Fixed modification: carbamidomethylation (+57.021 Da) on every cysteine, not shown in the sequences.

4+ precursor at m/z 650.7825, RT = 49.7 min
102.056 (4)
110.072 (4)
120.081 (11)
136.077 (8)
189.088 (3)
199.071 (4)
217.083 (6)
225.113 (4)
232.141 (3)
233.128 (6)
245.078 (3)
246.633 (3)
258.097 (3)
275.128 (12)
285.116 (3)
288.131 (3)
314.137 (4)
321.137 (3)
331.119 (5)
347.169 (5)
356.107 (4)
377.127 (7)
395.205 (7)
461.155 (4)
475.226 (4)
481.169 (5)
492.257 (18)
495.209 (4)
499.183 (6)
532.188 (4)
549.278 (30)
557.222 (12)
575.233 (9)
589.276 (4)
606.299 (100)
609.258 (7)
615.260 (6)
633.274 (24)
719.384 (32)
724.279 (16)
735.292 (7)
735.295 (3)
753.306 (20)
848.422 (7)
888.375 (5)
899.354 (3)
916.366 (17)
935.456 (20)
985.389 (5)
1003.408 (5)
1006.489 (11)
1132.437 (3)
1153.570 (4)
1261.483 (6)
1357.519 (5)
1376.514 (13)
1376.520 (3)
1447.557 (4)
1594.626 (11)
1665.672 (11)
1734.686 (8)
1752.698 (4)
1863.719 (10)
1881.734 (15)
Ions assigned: 232.14 = y2, 395.21 = y3, 492.26 = y4, 246.63 = y4 2+, 549.28 = y5, 606.30 = y6, 719.38 = y7, 848.42 = y8, 935.46 = y9, 1006.49 = y10, 1153.57 = y11, 275.13 = b2, 495.21 = b4, 609.26 = b5, 753.31 = b7, 916.37 = b8, 1003.41 = b9, 1132.44 = b10, 1261.48 = b11, 1376.51 = b12, 1447.56 = b13, 724.28 = b13 2+, 1594.63 = b14, 1665.67 = b15, 1752.70 = b16, 1881.73 = b17, 475.23 = y4-NH3, 589.28 = y6-NH3, 314.14 = b3-H2O, 735.30 = b7-H2O, 899.35 = b8-NH3, 985.39 = b9-H2O, 1734.69 = b16-H2O, 1863.72 = b17-H2O, 888.38 = a8, 189.09 = int SE-CO, 199.07 = int SE-H2O, 217.08 = int SE, 245.08 = int ED, 461.16 = int SEED, 102.06 = E immonium, 110.07 = H immonium, 120.08 = F immonium, 136.08 = Y immonium
First choice: HHGYNSGYSEEDAFASELGGPYGR
Reliability: confident, 99%
Mods: none | Theoretical neutral mass: 2599.1000 Da | Backbone bonds with an ion: 19 of 23 | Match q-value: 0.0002

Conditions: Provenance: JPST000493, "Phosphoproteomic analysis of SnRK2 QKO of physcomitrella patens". Sample details: organism: Physcomitrella patens. Proteins were cut into peptides with trypsin. The data come from TripleTOF 5600.